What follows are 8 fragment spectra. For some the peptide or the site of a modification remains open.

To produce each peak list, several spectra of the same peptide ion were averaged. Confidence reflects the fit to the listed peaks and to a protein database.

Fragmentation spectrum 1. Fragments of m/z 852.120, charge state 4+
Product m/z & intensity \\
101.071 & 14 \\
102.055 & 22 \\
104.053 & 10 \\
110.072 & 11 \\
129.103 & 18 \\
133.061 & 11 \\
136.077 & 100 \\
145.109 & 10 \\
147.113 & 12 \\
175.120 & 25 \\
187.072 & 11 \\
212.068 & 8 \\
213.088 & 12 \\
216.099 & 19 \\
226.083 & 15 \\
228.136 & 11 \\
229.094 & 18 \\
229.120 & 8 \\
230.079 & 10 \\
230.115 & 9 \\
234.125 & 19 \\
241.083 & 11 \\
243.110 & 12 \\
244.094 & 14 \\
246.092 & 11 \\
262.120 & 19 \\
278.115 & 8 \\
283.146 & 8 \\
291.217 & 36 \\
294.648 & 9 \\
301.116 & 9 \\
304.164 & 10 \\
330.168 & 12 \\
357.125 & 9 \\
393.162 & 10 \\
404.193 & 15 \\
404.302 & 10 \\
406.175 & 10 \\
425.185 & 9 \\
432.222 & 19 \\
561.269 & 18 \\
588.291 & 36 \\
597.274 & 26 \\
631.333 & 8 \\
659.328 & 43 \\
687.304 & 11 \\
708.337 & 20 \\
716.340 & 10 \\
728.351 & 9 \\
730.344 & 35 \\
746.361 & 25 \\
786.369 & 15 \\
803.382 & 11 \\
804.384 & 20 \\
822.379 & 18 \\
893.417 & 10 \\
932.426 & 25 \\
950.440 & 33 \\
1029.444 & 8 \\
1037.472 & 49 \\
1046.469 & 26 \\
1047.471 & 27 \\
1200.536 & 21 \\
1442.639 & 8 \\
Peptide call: [+144.1021]-SQNNASGENFSQMNFYNQYSGANFEQER
Conf.: 99%
Chemical formula: C141[13C]3H205N42[15N]O52S
Calculated mass: 3404.4510 Da
Intensity explained: 70%
Bond coverage: 17 of 27
Peak annotations:
175.120: y_1+
304.164: y_2+
432.222: y_3+
561.269: y_4+
708.337: y_5+
822.379: y_6+
893.417: y_7+
950.440: y_8+
1037.472: y_9+
1200.536: y_10+
1442.639: y_12+
588.291: b_4+
659.328: b_5+
746.361: b_6+
803.382: b_7+
932.426: b_8+
1046.469: b_9+
728.351: b_6-H2O+
1029.444: b_9-NH3+
631.333: a_5+
187.072: GE internal
216.099: SQ internal
226.083: EN-H2O internal
229.094: NN internal
234.125: NF-CO internal
243.110: QN internal
244.094: EN internal
246.092: MN internal
262.120: NF internal
278.115: YN internal
301.116: GEN internal
393.162: MNF internal
406.175: YNQ internal
425.185: NFY internal
101.071: imm Q
102.055: imm E
104.053: imm M
136.077: imm Y
145.109: tag ion
1047.471: b_9+ 13C

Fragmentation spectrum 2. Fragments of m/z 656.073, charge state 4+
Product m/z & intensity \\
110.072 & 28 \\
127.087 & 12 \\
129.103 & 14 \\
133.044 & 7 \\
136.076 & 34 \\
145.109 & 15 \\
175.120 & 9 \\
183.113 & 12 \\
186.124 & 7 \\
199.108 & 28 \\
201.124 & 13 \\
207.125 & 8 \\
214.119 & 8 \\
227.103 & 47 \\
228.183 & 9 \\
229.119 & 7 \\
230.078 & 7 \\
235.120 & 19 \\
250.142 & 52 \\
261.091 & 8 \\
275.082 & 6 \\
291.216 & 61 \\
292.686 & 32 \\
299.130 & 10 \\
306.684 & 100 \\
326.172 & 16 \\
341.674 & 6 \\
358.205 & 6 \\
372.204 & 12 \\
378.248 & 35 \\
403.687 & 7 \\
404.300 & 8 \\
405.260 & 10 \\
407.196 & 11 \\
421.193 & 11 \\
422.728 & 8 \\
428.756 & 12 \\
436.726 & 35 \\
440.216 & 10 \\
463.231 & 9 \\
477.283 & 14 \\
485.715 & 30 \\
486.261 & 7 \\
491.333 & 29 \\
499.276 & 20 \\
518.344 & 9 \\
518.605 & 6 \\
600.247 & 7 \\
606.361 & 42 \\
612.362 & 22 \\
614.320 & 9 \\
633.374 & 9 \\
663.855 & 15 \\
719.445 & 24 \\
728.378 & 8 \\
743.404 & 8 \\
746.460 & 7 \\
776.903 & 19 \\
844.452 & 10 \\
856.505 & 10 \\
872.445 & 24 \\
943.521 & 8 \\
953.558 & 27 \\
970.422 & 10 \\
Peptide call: [+144.1021]-RES[+79.9663]IMEVPEVNC[+57.0215]PHIDISK[+144.1021]
Conf.: 99%
Chemical formula: C103[13C]6H182N29[15N]2O37PS2
Calculated mass: 2620.2634 Da
Intensity explained: 80%
Bond coverage: 14 of 18
Peak annotations:
291.216: y_1+
378.248: y_2+
491.333: y_3+
606.361: y_4+
719.445: y_5+
856.505: y_6+
428.756: y_6++
953.558: y_7+
477.283: y_7++
614.320: y_9++
663.855: y_10++
728.378: y_11++
776.903: y_12++
299.130: b_3++
421.193: b_5++
970.422: b_6+
485.715: b_6++
499.276: b_3-H3PO4+
250.142: b_3-H3PO4++
612.362: b_4-H3PO4+
306.684: b_4-H3PO4++
743.404: b_5-H3PO4+
372.204: b_5-H3PO4++
872.445: b_6-H3PO4+
436.726: b_6-H3PO4++
486.261: b_7-H3PO4++
183.113: IS-H2O internal
186.124: VN-CO internal
199.108: PE-CO internal
201.124: IS internal
207.125: PH-CO internal
214.119: VN internal
227.103: PE internal
229.119: EV internal
235.120: PH internal
261.091: ME internal
275.082: NC[+57.0215] internal
326.172: EVP internal
440.216: PEVN internal
463.231: PHID internal
600.247: PEVNC[+57.0215] internal
110.072: imm H
133.044: imm C(cam)
145.109: tag ion

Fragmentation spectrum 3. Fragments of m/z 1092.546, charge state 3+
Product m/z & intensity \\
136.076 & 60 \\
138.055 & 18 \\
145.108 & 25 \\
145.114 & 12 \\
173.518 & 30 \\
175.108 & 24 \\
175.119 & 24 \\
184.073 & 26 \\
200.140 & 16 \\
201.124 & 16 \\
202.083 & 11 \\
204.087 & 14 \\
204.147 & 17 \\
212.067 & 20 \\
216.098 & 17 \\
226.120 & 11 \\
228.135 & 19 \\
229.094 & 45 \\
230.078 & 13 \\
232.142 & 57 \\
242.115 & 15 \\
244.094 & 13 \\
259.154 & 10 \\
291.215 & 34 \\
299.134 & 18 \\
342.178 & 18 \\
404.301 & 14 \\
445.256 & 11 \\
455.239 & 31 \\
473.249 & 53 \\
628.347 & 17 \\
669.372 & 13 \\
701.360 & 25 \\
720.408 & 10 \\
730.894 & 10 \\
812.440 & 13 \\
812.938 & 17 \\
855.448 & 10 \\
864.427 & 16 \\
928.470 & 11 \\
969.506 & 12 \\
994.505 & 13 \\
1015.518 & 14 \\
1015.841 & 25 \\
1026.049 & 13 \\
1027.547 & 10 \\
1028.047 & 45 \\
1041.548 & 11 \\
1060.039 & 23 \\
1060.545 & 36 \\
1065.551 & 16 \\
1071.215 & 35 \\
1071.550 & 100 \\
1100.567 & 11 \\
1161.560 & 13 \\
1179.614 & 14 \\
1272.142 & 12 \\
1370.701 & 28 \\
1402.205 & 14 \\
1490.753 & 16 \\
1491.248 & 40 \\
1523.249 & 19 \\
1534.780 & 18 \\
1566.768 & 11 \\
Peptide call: [+144.1021]-SPGSPVGEGTGSPPK[+144.1021]WQIGEQEFEALM[+15.9949]R
Conf.: 90%
Chemical formula: C138[13C]6H223N37[15N]2O46S
Calculated mass: 3274.6172 Da
Intensity explained: 46%
Bond coverage: 8 of 27
Peak annotations:
175.119: y_1+
1060.039: y_16++
1402.205: y_24++
1015.518: y_27+++
232.142: b_1+
473.249: b_4+
669.372: b_6+
812.440: b_15++
969.506: b_17++
1026.049: b_18++
1161.560: y_10-CH4SO+
1028.047: y_16-CH4SO++
455.239: b_4-H2O+
204.147: a_1+
445.256: a_4+
1071.215: precursor-CH4SO+++
216.098: GTG internal
242.115: PGS internal
244.094: GEG internal
145.108: tag ion
812.938: b_15++ 13C
1015.841: y_27+++ 13C
1060.545: y_16++ 13C
1071.550: precursor-CH4SO+++ 13C

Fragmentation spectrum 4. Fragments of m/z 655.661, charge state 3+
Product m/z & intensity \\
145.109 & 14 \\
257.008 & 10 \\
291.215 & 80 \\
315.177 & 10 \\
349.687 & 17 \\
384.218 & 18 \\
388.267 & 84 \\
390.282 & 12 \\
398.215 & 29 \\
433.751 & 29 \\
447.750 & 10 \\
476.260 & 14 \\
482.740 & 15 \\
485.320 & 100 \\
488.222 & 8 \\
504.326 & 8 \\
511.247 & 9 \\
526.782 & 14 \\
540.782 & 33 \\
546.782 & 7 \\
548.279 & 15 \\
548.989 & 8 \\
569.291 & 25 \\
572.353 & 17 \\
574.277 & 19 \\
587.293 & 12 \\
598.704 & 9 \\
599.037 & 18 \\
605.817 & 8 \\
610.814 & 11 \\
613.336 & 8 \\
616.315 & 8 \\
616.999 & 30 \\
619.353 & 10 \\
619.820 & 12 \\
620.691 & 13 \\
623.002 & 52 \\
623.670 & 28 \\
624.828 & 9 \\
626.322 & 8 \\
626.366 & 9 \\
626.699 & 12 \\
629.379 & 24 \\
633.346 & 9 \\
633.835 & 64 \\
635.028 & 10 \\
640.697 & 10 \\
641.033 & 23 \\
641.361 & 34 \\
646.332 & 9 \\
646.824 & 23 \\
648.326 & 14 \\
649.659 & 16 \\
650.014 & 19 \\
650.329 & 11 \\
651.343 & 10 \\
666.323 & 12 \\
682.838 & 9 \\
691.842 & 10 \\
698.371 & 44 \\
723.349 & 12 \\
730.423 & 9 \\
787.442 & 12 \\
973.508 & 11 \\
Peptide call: [+144.1021]-SRS[+79.9663]PGSPVGEGTGSPPK[+144.1021]
Conf.: 50%
Other candidates: [+144.1021]-SRSPGS[+79.9663]PVGEGTGSPPK[+144.1021] [35%]; [+144.1021]-S[+79.9663]RSPGSPVGEGTGSPPK[+144.1021] [15%]
Peak annotations under the best match:
291.215: y_1+
388.267: y_2+
485.320: y_3+
572.353: y_4+
629.379: y_5+
730.423: y_6+
787.442: y_7+
973.508: y_9+
698.371: b_6-H3PO4+
349.687: b_6-H3PO4++
398.215: b_7-H3PO4++
447.750: b_8-H3PO4++
488.222: b_8-NH3++
476.260: b_9-H3PO4++
540.782: b_10-H3PO4++
569.291: b_11-H3PO4++
619.820: b_12-H3PO4++
648.326: b_13-H3PO4++
691.842: b_14-H3PO4++
623.002: precursor-H3PO4+++
649.659: precursor-H2O+++
145.109: tag ion

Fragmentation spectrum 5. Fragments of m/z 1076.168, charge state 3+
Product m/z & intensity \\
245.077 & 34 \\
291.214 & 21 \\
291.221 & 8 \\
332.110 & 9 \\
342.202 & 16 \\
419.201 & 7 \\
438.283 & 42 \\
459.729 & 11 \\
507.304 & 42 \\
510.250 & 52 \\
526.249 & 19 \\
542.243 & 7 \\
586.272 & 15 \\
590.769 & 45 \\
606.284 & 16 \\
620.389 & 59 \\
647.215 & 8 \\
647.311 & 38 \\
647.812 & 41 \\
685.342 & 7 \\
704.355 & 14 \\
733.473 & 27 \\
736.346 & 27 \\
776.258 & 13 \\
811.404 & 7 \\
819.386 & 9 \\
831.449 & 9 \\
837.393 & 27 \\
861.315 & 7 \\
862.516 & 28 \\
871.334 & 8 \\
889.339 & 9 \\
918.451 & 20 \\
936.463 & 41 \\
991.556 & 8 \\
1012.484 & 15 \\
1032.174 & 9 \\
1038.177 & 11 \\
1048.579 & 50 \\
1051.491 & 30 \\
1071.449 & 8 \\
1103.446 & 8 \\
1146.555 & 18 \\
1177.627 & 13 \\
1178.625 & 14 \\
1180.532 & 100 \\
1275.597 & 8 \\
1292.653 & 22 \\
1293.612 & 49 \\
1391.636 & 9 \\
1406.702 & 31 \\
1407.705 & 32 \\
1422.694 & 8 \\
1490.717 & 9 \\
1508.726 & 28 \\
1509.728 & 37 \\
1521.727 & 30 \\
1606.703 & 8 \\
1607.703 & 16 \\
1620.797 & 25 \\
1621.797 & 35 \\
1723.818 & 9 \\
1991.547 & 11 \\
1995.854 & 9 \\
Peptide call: [+144.1021]-MSFPETVDEILDVSEDEGEELIS[+79.9663]FK[+144.1021]
Conf.: 99%
Chemical formula: C133[13C]6H217N28[15N]2O53PS
Calculated mass: 3225.4808 Da
Intensity explained: 72%
Bond coverage: 15 of 24
Peak annotations:
291.214: y_1+
438.283: y_2+
831.449: y_5+
1146.555: y_8+
1275.597: y_9+
1606.703: y_12+
510.250: b_3+
736.346: b_5+
837.393: b_6+
936.463: b_7+
1051.491: b_8+
1180.532: b_9+
1293.612: b_10+
1406.702: b_11+
1521.727: b_12+
1620.797: b_13+
507.304: y_3-H3PO4+
620.389: y_4-H3PO4+
733.473: y_5-H3PO4+
862.516: y_6-H3PO4+
991.556: y_7-H3PO4+
1048.579: y_8-H3PO4+
1177.627: y_9-H3PO4+
1292.653: y_10-H3PO4+
1508.726: y_12-H3PO4+
819.386: b_6-H2O+
918.451: b_7-H2O+
245.077: DE internal
332.110: SED internal
342.202: ILD internal
542.243: PETVD internal
1178.625: y_9-H3PO4+ 13C
1407.705: b_11+ 13C
1509.728: y_12-H3PO4+ 13C
1621.797: b_13+ 13C

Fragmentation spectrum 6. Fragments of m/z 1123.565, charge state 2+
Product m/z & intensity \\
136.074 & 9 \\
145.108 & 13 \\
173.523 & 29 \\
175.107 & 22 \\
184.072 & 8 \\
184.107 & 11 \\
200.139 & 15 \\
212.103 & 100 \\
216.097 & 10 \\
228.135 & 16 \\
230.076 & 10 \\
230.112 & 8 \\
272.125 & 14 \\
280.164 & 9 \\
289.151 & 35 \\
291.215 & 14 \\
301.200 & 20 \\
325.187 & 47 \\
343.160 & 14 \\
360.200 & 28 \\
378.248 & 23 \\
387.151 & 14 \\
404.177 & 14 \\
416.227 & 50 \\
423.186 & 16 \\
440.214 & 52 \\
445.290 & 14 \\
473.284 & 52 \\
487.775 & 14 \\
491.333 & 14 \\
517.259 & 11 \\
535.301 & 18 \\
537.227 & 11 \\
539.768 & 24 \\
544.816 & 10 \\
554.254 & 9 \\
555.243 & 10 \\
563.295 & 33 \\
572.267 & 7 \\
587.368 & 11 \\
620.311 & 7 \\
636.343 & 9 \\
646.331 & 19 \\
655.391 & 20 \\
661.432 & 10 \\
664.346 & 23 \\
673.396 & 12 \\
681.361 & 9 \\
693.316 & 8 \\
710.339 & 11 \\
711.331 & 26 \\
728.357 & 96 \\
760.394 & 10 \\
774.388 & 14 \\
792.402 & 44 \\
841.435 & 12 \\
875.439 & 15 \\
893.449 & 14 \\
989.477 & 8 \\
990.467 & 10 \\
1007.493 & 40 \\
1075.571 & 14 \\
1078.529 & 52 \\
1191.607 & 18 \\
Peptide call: [+144.1021]-SQLLS[+79.9663]IQDMSEEGLLSK[+144.1021]
Conf.: 55%
Other candidates: [+144.1021]-SQLLSIQDMS[+79.9663]EEGLLSK[+144.1021] [35%]
Peak annotations under the best match:
291.215: y_1+
378.248: y_2+
491.333: y_3+
661.432: y_5+
360.200: b_2+
473.284: b_3+
655.391: b_5-H3PO4+
445.290: a_3+
145.108: tag ion

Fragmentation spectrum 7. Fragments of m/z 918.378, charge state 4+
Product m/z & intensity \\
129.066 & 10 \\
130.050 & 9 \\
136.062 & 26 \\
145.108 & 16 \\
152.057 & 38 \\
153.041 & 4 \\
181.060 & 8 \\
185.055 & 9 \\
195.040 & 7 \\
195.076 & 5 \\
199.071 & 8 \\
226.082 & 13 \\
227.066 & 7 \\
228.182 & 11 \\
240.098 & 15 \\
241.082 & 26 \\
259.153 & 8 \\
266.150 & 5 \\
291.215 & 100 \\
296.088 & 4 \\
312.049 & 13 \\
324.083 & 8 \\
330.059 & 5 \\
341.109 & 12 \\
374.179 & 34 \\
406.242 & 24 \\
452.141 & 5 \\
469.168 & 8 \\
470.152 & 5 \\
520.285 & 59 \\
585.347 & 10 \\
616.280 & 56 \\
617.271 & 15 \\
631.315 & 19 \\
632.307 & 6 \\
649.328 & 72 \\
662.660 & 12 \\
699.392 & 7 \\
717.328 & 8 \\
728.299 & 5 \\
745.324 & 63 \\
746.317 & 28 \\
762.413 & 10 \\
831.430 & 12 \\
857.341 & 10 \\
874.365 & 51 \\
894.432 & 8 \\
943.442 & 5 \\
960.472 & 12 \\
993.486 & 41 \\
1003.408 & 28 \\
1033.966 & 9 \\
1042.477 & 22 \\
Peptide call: [+144.1021]-NDQNEEEQNDEPTNK[+144.1021]NS[+79.9663]EEES[+79.9663]IENDK[+144.1021]
Conf.: 70%
Other candidates: [+144.1021]-NDQNEEEQNDEPT[+79.9663]NK[+144.1021]NSEEES[+79.9663]IENDK[+144.1021] [25%]
Peak annotations under the best match:
291.215: y_1+
406.242: y_2+
520.285: y_3+
649.328: y_4+
762.413: y_5+
259.153: b_1+
374.179: b_2+
616.280: b_4+
745.324: b_5+
874.365: b_6+
1003.408: b_7+
631.315: y_4-H2O+
632.307: y_4-NH3+
831.430: y_6-H3PO4+
960.472: y_7-H3PO4+
1042.477: y_15-H3PO4++
728.299: b_5-NH3+
857.341: b_6-NH3+
717.328: a_5+
585.347: PTNK[+144.1021] internal
699.392: PTNK[+144.1021]N internal
145.108: tag ion
746.317: b_5+ 13C

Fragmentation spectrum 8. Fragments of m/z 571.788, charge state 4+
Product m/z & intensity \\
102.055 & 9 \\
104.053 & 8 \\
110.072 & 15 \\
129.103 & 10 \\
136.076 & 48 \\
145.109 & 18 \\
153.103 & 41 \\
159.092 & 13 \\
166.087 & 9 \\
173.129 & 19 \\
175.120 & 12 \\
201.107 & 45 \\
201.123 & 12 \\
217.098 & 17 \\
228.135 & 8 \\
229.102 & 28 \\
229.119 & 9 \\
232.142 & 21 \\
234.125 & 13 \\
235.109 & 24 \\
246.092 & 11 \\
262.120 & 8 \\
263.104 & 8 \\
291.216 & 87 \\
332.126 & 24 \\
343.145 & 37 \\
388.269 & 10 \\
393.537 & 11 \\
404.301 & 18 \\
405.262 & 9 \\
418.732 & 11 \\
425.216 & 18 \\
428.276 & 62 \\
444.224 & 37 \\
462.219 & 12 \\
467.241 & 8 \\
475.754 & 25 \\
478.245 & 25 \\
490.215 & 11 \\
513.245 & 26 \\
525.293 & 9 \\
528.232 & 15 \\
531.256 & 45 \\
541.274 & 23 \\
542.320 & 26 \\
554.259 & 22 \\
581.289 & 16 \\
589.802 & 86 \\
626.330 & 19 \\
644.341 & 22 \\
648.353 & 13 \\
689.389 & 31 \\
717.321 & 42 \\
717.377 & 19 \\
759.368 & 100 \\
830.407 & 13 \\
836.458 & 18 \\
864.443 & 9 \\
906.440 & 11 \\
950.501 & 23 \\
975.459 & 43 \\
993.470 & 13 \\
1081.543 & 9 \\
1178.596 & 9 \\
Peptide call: [+144.1021]-SPDSLDFSIPMNFFNHK[+144.1021]
Conf.: 99%
Chemical formula: C99[13C]6H154N24[15N]2O29S
Calculated mass: 2283.1238 Da
Intensity explained: 74%
Bond coverage: 15 of 16
Organism: Plasmodium falciparum
Peak annotations:
291.216: y_1+
428.276: y_2+
542.320: y_3+
689.389: y_4+
836.458: y_5+
418.732: y_5++
950.501: y_6+
475.754: y_6++
1081.543: y_7+
541.274: y_7++
1178.596: y_8+
589.802: y_8++
393.537: y_8+++
232.142: b_1+
444.224: b_3+
531.256: b_4+
644.341: b_5+
759.368: b_6+
906.440: b_7+
993.470: b_8+
525.293: y_3-NH3+
467.241: y_6-NH3++
581.289: y_8-NH3++
513.245: b_4-H2O+
626.330: b_5-H2O+
975.459: b_8-H2O+
173.129: SL-CO internal
201.107: PM-CO internal
201.123: SL internal
217.098: FS-H2O internal
229.102: PM internal
229.119: LD internal
234.125: NF-CO internal
235.109: FS internal
246.092: MN internal
262.120: NF internal
263.104: DF internal
343.145: PMN internal
490.215: PMNF internal
528.232: PDSLD internal
104.053: imm M
110.072: imm H
145.109: tag ion

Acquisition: The sample comes from Plasmodium falciparum. Spectra were acquired by HCD fragmentation.